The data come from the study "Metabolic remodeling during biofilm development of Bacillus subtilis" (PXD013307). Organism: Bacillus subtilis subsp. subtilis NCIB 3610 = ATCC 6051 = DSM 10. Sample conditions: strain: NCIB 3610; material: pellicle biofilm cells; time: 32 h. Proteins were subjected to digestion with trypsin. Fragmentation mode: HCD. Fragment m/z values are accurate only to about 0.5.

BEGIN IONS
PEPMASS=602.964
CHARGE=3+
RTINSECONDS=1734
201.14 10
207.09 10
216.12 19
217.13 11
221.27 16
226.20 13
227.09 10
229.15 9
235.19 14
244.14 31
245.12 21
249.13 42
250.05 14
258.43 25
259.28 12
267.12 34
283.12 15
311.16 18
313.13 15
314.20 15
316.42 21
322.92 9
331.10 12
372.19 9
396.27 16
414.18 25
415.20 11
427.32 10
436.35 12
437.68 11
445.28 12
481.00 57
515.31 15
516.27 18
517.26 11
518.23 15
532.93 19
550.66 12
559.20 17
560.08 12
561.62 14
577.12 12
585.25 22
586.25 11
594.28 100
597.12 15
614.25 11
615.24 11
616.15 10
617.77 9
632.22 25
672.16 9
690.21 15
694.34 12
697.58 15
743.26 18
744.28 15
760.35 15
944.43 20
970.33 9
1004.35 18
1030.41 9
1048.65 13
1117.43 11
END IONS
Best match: EHFYIIDEQNNTRK (secure, 99%)
Modified residues: none
Molecular formula: C79H119N23O26
Calculated monoisotopic mass: 1805.8697 Da
Species: Bacillus subtilis
Observed mass: 1805.870 Da
Ions assigned:
* 249.13 = b2-H2O
* 267.12 = b2
* 414.18 = b3
* 632.22 = y5
* 1004.35 = y8
* 559.20 = y9++ or b4-H2O
* 597.12 = parent-H2O+++
* 760.35 = y6
* 697.58 = y11++
* 690.21 = b5
* 518.23 = y4
* 445.28 = y7++
* 577.12 = b4
* 1117.43 = y9
* 614.25 = y5-H2O